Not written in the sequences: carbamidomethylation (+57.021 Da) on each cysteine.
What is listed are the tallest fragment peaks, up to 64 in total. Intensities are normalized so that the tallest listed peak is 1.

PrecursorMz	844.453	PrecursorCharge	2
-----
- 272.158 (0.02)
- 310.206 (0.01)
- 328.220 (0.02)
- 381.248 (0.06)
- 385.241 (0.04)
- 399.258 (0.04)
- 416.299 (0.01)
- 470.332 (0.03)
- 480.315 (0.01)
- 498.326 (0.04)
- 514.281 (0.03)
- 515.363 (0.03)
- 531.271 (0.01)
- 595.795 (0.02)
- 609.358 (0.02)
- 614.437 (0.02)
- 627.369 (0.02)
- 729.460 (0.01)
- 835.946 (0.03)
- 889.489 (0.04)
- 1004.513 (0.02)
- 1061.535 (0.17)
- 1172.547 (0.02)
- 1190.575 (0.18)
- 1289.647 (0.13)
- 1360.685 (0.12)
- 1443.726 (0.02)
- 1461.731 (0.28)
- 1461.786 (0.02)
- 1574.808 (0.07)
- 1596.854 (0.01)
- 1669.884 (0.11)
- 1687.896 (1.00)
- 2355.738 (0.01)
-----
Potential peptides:
#1 ILTAVEGDCDVVLKR: 99%
Modifications: only the fixed ones | Calculated monoisotopic mass: 1686.8975 Da | Intensity explained: 92% | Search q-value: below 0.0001 | From protein: Alpha-2-HS-glycoprotein 2 (LOC116046162, A0A8D0CRV6) | Measured neutral mass: 1686.891 Da
Assigned peaks:
272.158  int(TAV)
328.220  b3
381.248  b4-18
385.241  int(LTAV)
399.258  b4
416.299  y3
470.332  a5
480.315  b5-18
498.326  b5
515.363  y4
531.271  y9(2+)
595.795  y10(2+)
609.358  b6-18
614.437  y5
627.369  b6
729.460  y6
835.946  precursor-17(2+)
889.489  y7
1004.513  y8
1061.535  y9
1190.575  y10
1289.647  y11
1360.685  y12
1443.726  y13-18
1461.731  y13
1574.808  y14
1687.896  precursor

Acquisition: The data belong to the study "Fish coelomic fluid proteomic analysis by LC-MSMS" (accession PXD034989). The proteins had been digested by trypsin. Instrument | timsTOF Pro.